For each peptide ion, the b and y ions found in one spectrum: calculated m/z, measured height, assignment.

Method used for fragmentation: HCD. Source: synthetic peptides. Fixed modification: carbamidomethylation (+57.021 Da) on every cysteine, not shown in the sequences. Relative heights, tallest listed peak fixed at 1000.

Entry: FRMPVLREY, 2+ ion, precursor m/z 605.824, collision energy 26
907.471 [1000] [y7]
776.430 [900] [y6]
515.287 [720] [b8 2+]
450.765 [620] [b7 2+]
304.177 [530] [b2]
631.338 [320] [b5]
744.423 [290] [b6]
435.217 [240] [b3]
182.081 [190] [y1]
454.239 [130] [y7 2+]
532.289 [120] [y8 2+]
467.225 [110] [y3]
580.309 [90] [y4]
311.124 [50] [y2]
388.719 [50] [y6 2+]
679.377 [50] [y5]

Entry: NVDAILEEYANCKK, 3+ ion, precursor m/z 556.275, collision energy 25
727.353 [1000] [y12 2+]
577.779 [160] [y9 2+]
214.119 [140] [b2]
669.840 [130] [y11 2+]
634.321 [90] [y10 2+]
776.887 [60] [y13 2+]
1041.467 [40] [y8]
620.318 [30] [y5]
783.382 [30] [y6]
912.424 [30] [y7]
1154.551 [30] [y9]
329.146 [20] [b3]
521.237 [20] [y8 2+]
549.281 [20] [y4]
147.113 [10] [y1]
400.183 [10] [b4]
456.716 [10] [y7 2+]

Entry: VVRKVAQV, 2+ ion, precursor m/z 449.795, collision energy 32
400.261 [1000] [y7 2+]
653.446 [710] [b6]
582.409 [410] [b5]
483.340 [250] [b4]
781.504 [240] [b7]
799.515 [210] [y7]
118.086 [170] [y1]
355.245 [160] [b3]
391.256 [150] [b7 2+]
327.227 [140] [b6 2+]
700.446 [140] [y6]
199.144 [110] [b2]
246.145 [110] [y2]
291.708 [60] [b5 2+]
317.182 [40] [y3]
544.345 [40] [y5]
350.727 [30] [y6 2+]

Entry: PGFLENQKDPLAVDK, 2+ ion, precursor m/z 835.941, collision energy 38
302.150 [1000] [b3]
155.081 [900] [b2]
262.140 [690] [y2]
642.382 [570] [y6]
147.113 [370] [y1]
432.245 [330] [y4]
361.208 [310] [y3]
544.277 [240] [b5]
415.234 [180] [b4]
1029.500 [140] [b9]
658.320 [90] [b6]
757.409 [90] [y7]
786.378 [70] [b7]
914.473 [70] [b8]
515.254 [60] [b9 2+]
563.780 [50] [b10 2+]
885.504 [50] [y8]
1127.605 [40] [y10]
545.329 [30] [y5]
1256.648 [30] [y11]
655.841 [20] [b12 2+]
685.370 [20] [y12 2+]
1239.637 [20] [b11]
1310.674 [20] [b12]
620.322 [10] [b11 2+]

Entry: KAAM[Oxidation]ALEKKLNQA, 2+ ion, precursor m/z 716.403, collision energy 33
671.879 [1000] [b12 2+]
616.837 [778] [y11 2+]
701.430 [667] [y6]
1014.594 [667] [y9]
218.114 [556] [y2]
731.376 [556] [b7]
830.473 [556] [y7]
943.557 [556] [y8]
332.156 [444] [y3]
573.336 [444] [y5]
607.850 [444] [b11 2+]
271.176 [333] [b3]
550.828 [333] [b10 2+]
602.333 [333] [b6]
652.356 [333] [y12 2+]
1100.650 [333] [b10]
200.139 [222] [b2]
445.241 [222] [y4]
581.318 [222] [y10 2+]
859.471 [222] [b8]
987.566 [222] [b9]
1214.693 [222] [b11]
418.212 [111] [b4]
494.286 [111] [b9 2+]

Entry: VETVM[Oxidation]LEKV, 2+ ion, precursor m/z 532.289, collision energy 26
835.459 [1000] [y7]
229.118 [630] [b2]
964.502 [300] [y8]
635.343 [210] [y5]
246.181 [170] [y2]
734.412 [170] [y6]
946.491 [100] [b8]
330.166 [80] [b3]
488.308 [80] [y4]
818.396 [70] [b7]
418.233 [60] [y7 2+]
118.086 [50] [y1]
375.224 [50] [y3]
473.749 [50] [b8 2+]
482.755 [30] [y8 2+]
576.270 [30] [b5]
689.354 [30] [b6]
429.234 [20] [b4]
367.709 [10] [y6 2+]

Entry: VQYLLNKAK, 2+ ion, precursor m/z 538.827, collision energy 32
849.519 [1000] [y7]
228.134 [530] [b2]
686.456 [270] [y6]
573.372 [230] [y5]
460.288 [150] [y4]
391.198 [130] [b3]
489.293 [80] [y8 2+]
346.245 [60] [y3]
977.578 [60] [y8]
218.150 [50] [y2]
425.263 [50] [y7 2+]
504.282 [50] [b4]
147.113 [40] [y1]
930.541 [20] [b8]
617.366 [10] [b5]

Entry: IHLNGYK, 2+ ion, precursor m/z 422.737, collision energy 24
366.195 [1000] [y6 2+]
594.325 [480] [y5]
251.150 [290] [b2]
731.383 [120] [y6]
147.113 [70] [y1]
481.241 [70] [y4]
364.234 [50] [b3]
698.362 [40] [b6]
310.176 [20] [y2]
367.198 [20] [y3]
535.299 [20] [b5]

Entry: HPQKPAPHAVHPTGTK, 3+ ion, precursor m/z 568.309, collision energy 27
783.431 [1000] [y15 2+]
235.119 [471] [b2]
670.875 [386] [y13 2+]
503.282 [357] [y5]
734.905 [357] [y14 2+]
447.241 [343] [b8 2+]
810.447 [328] [y8]
532.293 [314] [b10 2+]
522.783 [286] [y10 2+]
378.711 [271] [b7 2+]
739.410 [243] [y7]
482.759 [157] [b9 2+]
1212.648 [157] [y12]
606.828 [143] [y12 2+]
600.823 [129] [b11 2+]
640.341 [129] [y6]

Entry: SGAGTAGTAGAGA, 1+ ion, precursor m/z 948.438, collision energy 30
575.278 [1000] [y8]
445.204 [971] [b6]
504.241 [971] [y7]
346.172 [765] [y5]
603.273 [735] [b8]
731.332 [529] [b10]
802.369 [500] [b11]
275.135 [471] [y4]
374.167 [412] [b5]
447.220 [412] [y6]
147.076 [294] [y2]

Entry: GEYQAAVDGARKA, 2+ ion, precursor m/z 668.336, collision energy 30
617.337 [1000] [y6]
858.479 [727] [y9]
787.442 [705] [y8]
716.405 [614] [y7]
502.310 [432] [y5]
575.304 [364] [y11 2+]
350.135 [182] [b3]
549.230 [159] [b5]
620.267 [159] [b6]
986.538 [136] [y10]
187.071 [114] [b2]
478.193 [114] [b4]
493.773 [91] [y10 2+]
719.336 [91] [b7]
218.150 [45] [y2]
623.812 [45] [b12 2+]
639.826 [45] [y12 2+]
1149.601 [45] [y11]

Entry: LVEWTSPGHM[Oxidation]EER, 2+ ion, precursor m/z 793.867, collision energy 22
687.791 [1000] [y11 2+]
871.373 [1000] [y7]
958.405 [600] [y8]
623.269 [580] [y10 2+]
1059.452 [530] [y9]
342.202 [270] [b3]
213.160 [230] [b2]
629.329 [190] [b5]
716.361 [190] [b6]
528.282 [180] [b4]
1245.532 [170] [y10]
737.325 [150] [y12 2+]
304.162 [140] [y2]
1374.574 [140] [y11]
580.240 [100] [y4]
1283.573 [90] [b11]
175.119 [70] [y1]
774.320 [70] [y6]
1007.495 [70] [b9]
479.706 [60] [y8 2+]
433.204 [50] [y3]
530.230 [50] [y9 2+]
1412.615 [40] [b12]
436.190 [30] [y7 2+]

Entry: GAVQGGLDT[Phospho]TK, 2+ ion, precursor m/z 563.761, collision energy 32
771.328 [1000] [y7]
228.134 [600] [b3]
714.307 [240] [y6]
248.160 [140] [y2]
544.201 [140] [y4]
147.113 [120] [y1]
129.066 [70] [b2]
450.197 [70] [y8 2+]
657.286 [50] [y5]
429.174 [40] [y3]